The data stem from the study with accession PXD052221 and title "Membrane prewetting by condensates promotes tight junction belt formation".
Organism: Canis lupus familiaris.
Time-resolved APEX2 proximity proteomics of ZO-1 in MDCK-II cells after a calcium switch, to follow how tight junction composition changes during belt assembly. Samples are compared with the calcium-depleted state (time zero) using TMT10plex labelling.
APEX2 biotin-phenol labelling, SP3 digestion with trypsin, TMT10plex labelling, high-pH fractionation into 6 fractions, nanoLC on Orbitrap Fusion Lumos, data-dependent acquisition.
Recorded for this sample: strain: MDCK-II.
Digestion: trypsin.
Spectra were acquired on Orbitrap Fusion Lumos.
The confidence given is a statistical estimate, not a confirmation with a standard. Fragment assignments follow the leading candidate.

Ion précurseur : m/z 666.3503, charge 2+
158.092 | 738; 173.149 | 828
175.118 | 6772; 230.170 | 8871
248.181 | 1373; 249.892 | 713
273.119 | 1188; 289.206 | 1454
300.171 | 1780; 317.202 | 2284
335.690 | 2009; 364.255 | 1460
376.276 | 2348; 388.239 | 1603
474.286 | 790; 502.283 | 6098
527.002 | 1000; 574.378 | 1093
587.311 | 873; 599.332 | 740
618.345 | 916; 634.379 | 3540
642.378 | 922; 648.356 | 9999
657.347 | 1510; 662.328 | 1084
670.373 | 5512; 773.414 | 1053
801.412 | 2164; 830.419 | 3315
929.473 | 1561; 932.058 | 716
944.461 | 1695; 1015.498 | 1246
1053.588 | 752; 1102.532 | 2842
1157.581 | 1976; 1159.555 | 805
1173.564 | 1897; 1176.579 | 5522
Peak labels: 175.118 [y1], 662.328 [y5], 830.419 [y7], 944.461 [y8], 1015.498 [y9], 317.202 [b1], 388.239 [b2], 502.283 [b3], 599.332 [b4], 670.373 [b5], 801.412 [b6], 929.473 [b7], 1157.581 [b9], 158.092 [y1-NH3], 273.119 [y2-NH3], 289.206 [a1], 474.286 [a3], 642.378 [a5], 773.414 [a6], 657.347 [parent-H2O++], 230.170 [tag ion]
Peptide candidates:
  [TMT6plex]-SANPAMQLDR, probability 0.99
Cleavages seen: 8 of 9; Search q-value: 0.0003; Precursor neutral mass: 1330.686 Da